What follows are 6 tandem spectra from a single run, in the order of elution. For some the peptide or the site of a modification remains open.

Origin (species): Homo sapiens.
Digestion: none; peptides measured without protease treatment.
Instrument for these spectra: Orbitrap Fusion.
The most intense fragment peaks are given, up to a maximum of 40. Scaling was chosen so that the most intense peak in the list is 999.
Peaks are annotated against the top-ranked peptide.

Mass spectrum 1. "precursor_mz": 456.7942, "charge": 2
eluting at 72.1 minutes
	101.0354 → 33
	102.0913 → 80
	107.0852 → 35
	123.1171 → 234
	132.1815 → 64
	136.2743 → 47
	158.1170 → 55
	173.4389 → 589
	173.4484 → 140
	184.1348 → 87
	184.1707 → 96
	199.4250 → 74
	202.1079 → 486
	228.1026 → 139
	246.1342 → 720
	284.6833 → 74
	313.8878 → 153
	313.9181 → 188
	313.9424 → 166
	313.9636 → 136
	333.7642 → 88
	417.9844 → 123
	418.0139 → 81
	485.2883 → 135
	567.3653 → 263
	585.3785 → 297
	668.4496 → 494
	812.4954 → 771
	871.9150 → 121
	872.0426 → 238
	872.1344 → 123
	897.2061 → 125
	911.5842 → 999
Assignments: no assignments
Suggested sequence: no peptide assigned

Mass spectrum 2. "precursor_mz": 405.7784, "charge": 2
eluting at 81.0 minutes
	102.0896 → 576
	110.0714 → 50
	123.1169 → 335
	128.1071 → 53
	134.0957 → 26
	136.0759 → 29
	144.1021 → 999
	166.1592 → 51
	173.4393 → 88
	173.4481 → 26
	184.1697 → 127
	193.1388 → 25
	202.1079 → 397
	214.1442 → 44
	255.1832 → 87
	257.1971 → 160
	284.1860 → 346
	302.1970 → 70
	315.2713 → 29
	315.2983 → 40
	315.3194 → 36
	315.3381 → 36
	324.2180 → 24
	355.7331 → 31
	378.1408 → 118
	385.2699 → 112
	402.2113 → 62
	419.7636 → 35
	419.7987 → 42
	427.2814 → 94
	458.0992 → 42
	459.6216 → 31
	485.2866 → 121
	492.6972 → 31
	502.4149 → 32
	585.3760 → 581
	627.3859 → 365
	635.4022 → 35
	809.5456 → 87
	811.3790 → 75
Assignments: no assignments
Suggested sequence: not identified

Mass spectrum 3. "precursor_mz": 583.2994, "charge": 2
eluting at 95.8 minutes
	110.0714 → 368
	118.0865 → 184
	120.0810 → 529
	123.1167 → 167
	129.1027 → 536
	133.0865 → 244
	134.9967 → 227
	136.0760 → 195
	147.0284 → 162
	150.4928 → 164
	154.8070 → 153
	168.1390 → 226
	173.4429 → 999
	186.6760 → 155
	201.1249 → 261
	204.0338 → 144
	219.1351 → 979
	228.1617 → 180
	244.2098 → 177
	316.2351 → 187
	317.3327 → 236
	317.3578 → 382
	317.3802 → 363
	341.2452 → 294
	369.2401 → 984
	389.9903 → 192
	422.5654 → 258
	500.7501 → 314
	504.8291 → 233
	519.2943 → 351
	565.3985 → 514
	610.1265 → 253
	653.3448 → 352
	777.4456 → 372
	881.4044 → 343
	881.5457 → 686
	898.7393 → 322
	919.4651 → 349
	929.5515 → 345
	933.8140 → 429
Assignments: no assignments
Suggested sequence: not identified

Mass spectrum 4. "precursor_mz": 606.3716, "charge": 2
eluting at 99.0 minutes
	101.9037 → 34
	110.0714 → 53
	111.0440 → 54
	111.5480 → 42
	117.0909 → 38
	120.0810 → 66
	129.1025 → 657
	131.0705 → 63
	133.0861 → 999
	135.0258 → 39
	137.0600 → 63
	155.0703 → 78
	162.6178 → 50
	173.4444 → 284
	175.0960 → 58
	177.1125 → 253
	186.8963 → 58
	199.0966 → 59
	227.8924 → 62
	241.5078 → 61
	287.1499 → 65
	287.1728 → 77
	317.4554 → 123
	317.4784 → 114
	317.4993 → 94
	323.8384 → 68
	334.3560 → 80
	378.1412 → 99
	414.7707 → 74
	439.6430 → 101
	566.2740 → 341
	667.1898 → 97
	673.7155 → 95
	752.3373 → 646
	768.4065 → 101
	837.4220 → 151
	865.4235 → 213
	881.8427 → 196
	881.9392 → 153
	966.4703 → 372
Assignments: no assignments
Suggested sequence: no reliable match

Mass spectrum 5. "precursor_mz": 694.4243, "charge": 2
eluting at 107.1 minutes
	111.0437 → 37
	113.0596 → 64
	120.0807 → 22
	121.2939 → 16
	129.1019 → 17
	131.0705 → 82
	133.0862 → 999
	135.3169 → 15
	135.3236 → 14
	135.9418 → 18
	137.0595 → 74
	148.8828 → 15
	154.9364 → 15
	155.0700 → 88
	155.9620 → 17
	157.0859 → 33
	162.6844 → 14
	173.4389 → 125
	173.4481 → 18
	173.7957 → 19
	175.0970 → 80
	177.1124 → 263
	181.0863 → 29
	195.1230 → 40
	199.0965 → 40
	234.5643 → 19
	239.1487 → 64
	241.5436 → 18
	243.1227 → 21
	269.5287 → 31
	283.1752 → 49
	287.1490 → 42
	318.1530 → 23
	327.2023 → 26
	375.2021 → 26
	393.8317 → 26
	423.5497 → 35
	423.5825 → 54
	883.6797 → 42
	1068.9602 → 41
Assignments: no assignments
Suggested sequence: unassigned

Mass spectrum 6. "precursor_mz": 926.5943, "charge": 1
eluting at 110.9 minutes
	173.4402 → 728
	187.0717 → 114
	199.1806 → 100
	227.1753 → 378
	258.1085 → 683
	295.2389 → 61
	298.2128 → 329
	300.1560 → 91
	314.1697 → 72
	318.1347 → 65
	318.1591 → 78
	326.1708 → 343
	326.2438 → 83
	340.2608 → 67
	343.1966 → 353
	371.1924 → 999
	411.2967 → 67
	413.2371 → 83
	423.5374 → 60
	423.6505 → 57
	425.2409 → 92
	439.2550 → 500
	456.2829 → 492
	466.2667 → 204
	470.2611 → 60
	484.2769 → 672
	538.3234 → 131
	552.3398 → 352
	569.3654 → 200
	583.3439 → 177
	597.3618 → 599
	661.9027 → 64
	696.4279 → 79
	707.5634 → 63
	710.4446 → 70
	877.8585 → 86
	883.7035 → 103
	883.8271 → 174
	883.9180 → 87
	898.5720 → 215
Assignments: {"187.0717": "b2", "258.1085": "b3", "371.1924": "b4", "484.2769": "b5", "597.3618": "b6", "710.4446": "b7", "466.2667": "b5-H2O", "343.1966": "a4", "456.2829": "a5", "569.3654": "a6", "298.2128": "ALI internal", "314.1697": "EAL internal", "326.2438": "LLV internal", "340.2608": "LIL internal", "411.2967": "ALIL internal"}
Suggested sequence: GEALILLVV
Probability correct: 0.75
Competing matches: GAELLVLLV [0.25]
Another sequence also explains some of the peaks.